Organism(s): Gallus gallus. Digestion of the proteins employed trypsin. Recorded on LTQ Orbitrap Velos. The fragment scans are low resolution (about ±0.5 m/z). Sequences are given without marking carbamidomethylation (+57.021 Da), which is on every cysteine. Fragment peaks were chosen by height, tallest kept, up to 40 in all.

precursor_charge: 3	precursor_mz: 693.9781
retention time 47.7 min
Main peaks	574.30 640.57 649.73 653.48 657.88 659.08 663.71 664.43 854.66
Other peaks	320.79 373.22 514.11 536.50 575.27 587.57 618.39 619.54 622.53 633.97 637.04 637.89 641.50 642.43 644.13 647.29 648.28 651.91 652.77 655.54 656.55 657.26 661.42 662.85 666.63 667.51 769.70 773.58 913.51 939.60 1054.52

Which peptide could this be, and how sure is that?
1) CRQEIPEIDCDQYPTR, probability 0.99

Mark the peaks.
373.22 y3, 514.11 b8^2, 536.50 y4, 574.30 b4, 575.27 b4 iso1, 664.43 y5, 854.66 b13^2, 913.51 b7, 939.60 y7, 1054.52 y8